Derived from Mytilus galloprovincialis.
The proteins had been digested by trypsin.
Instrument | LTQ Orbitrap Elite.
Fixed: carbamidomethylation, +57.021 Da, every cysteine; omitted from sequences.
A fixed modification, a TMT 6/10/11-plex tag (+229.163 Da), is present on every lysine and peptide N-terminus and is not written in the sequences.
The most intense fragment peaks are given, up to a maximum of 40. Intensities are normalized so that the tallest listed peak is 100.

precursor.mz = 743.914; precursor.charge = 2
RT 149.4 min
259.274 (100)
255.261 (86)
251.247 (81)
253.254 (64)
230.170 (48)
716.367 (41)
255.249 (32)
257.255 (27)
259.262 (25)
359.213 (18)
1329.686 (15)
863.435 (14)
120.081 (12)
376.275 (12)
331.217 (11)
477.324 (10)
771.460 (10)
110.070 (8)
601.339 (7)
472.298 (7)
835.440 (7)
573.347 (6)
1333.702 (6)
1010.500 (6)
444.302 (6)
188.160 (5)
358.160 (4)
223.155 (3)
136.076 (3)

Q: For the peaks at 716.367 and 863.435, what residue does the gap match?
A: Spacing 147.068 -> phenylalanine (F), residue mass 147.068.

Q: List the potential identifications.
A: ELEDFFTK (0.99)

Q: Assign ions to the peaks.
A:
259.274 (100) [none]
255.261 (86) [none]
251.247 (81) [none]
253.254 (64) [none]
230.170 (48) [tag ion]
716.367 (41) [b(4)]
255.249 (32) [none]
257.255 (27) [none]
259.262 (25) [none]
359.213 (18) [b(1)]
1329.686 (15) [none]
863.435 (14) [b(5)]
120.081 (12) [immonium F]
376.275 (12) [y(1)]
331.217 (11) [a(1)]
477.324 (10) [y(2)]
771.460 (10) [y(4)]
110.070 (8) [none]
601.339 (7) [b(3)]
472.298 (7) [b(2)]
835.440 (7) [a(5)]
573.347 (6) [a(3)]
1333.702 (6) [none]
1010.500 (6) [b(6)]
444.302 (6) [a(2)]
188.160 (5) [none]
358.160 (4) [int LED]
223.155 (3) [none]
136.076 (3) [none]

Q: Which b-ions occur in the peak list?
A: b1, b2, b3, b4, b5 and b6.